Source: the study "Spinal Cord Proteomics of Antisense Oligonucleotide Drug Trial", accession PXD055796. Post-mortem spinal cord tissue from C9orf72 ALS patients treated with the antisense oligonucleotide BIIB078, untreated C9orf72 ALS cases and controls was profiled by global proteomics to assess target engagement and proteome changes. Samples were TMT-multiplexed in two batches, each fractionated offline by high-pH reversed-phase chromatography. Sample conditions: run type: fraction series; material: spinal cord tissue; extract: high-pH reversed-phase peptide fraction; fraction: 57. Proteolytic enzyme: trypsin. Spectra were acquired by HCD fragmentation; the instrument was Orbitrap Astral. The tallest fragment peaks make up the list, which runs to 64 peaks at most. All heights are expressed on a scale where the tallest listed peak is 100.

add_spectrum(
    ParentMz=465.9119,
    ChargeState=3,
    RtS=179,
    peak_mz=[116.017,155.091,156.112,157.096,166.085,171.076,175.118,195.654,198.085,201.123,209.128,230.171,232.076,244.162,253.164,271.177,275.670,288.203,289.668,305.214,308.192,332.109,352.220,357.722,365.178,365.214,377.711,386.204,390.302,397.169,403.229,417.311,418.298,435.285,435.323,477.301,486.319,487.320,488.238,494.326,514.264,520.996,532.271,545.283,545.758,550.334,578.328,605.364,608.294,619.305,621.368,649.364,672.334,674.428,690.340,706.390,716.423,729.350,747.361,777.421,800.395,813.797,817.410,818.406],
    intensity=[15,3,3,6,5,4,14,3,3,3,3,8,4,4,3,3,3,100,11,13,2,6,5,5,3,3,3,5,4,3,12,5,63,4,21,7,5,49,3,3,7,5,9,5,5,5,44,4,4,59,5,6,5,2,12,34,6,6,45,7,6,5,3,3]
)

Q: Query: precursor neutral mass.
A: Neutral mass = 3 × (m/z − 1.00728) = 1394.714 Da.

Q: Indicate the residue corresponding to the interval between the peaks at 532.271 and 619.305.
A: A gap of 87.034 fits serine (S), residue mass 87.032.

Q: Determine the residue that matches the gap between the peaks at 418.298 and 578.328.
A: For a gap of 160.030, the match is cysteine (C) with carbamidomethylation, with residue mass 160.031.

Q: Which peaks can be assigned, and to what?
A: 175.118: y1, 288.203: y2, 403.229: y3, 532.271: y4, 619.305: y5, 690.340: y6, 747.361: y7, 818.406: y8, 418.298: b1, 578.328: b2, 649.364: b3, 706.390: b4, 777.421: b5, 271.177: y2-17, 386.204: y3-17, 514.264: y4-18, 672.334: y6-18, 729.350: y7-18, 365.178: y7-18^2+, 800.395: y8-18, 390.302: a1, 550.334: a2, 621.368: a3, 232.076: internal C(+57.02)A, 332.109: internal SED, 305.214: whole tag

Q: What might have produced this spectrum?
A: (+304.21)-LC(+57.02)AGASEDIR (very high, 99%)

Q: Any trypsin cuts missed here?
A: No missed cleavages.

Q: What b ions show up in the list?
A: b1, b2, b3, b4 and b5.